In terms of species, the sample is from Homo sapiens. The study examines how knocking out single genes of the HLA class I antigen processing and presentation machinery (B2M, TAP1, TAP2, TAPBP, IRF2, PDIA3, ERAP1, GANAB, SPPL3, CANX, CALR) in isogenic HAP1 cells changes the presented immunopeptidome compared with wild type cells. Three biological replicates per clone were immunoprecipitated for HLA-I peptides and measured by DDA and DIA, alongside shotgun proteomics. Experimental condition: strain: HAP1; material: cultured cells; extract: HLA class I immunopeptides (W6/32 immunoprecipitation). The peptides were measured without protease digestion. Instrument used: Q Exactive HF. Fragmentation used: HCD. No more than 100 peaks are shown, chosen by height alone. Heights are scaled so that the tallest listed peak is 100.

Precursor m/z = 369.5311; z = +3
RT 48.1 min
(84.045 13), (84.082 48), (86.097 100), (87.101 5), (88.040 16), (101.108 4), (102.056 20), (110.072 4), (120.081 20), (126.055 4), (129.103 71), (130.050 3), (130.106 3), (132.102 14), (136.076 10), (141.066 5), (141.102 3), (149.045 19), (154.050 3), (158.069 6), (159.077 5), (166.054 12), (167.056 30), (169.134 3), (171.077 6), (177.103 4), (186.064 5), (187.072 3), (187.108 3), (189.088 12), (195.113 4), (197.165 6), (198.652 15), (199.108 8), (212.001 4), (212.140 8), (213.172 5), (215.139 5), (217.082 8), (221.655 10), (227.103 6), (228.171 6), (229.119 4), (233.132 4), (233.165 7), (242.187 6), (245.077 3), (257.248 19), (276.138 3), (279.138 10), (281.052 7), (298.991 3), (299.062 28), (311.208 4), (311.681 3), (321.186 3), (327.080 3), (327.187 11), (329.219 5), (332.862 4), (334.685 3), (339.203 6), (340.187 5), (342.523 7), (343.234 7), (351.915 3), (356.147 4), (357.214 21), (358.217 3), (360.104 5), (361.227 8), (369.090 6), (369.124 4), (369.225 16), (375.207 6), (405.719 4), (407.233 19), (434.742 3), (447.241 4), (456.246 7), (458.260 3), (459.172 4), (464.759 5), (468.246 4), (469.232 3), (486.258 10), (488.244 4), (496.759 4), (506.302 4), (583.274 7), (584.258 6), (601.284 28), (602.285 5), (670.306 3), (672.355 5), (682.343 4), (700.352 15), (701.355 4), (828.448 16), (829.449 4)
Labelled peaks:
84.05 imm(E-H2O)
84.08 imm(K-NH3)
86.10 imm(L/I)
87.10 imm(L/I) M+1
88.04 imm(D)
101.11 a1+
102.06 imm(E)
132.10 y1+
215.14 y2-CH4SO+
242.19 b2+
279.14 y2+
329.22 a3+
339.20 b3-H2O+
340.19 b3-NH3+
343.23 y3-CH4SO+
357.21 b3+
358.22 b3+ M+1
360.10 int DED
375.21 int VKM(+15.99)
405.72 b7-H2O++
407.23 y3+
458.26 a4+
459.17 int DEDV
468.25 b4-H2O+
469.23 b4-NH3+
486.26 b4+
488.24 b8++
506.30 y4+
583.27 b5-H2O+
584.26 b5-NH3+
601.28 b5+
602.29 b5+ M+1
672.36 a6+
682.34 b6-H2O+
700.35 b6+
701.36 b6+ M+1
828.45 b7+
829.45 b7+ M+1
Proposed peptide: KLDEDVKM(+15.99)I
Match confidence: very strong
Alternatives: -
Molecular formula: C47H83N11O17S
Mass error: +2.3 ppm
Intensity explained: 47%
Bonds covered: 7 of 8
Protein match: Nuclear transcription factor Y subunit gamma (NFYC, Q13952)
Position in protein: 53-61
Precursor neutral mass: 1105.571 Da
Residues the ladder does not order: K1-L2